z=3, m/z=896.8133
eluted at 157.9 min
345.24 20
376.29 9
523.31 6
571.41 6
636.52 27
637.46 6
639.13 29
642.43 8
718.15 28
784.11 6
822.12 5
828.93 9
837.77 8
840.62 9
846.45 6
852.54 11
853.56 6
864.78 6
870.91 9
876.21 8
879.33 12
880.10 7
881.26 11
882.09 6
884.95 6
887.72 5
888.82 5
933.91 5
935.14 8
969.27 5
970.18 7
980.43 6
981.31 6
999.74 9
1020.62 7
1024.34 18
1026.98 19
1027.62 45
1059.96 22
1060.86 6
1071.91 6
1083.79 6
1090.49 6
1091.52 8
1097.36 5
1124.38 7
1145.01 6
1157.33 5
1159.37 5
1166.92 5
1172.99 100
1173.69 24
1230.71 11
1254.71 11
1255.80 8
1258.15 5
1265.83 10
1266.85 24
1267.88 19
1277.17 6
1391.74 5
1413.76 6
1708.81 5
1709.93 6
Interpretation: (tmt)-DPEAPIFQVADYGIVADLFK(tmt), carrying a sodium ion in place of a proton (+21.982 Da) at an undetermined site
Assignment confidence: 90%
Protein: Electron transfer flavoprotein subunit alpha, mitochondrial (ETFA, P13804); Protein's organism: Homo sapiens; Observed mass: 2687.418 Da
Peak annotations: 376.29 is y1 +K(tmt), 523.31 is y2 +F, 636.52 is y3 +L, 1254.71 is y9, 1391.74 is y10 +D(na), 1024.34 is y16++, 1059.96 is y17++ +A, 1124.38 is y18++ +E, 1172.99 is y19++ +P, 345.24 is b1 +(tmt)-D, 571.41 is b3 +PE, 642.43 is b4 +A, 852.54 is b6 +PI, 999.74 is b7 +F, 718.15 is b11++, 1026.98 is b17++, 1083.79 is b18++ +L, 1157.33 is b19++ +F, 637.46 is y3 M+1, 853.56 is b6 M+1, 1255.80 is y9 M+1

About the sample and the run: Biological source: Homo sapiens. The proteins were cleaved with trypsin. Instrument = Orbitrap Fusion Lumos; fragmentation = CID. MS2 resolution: low (0.5 m/z tolerance).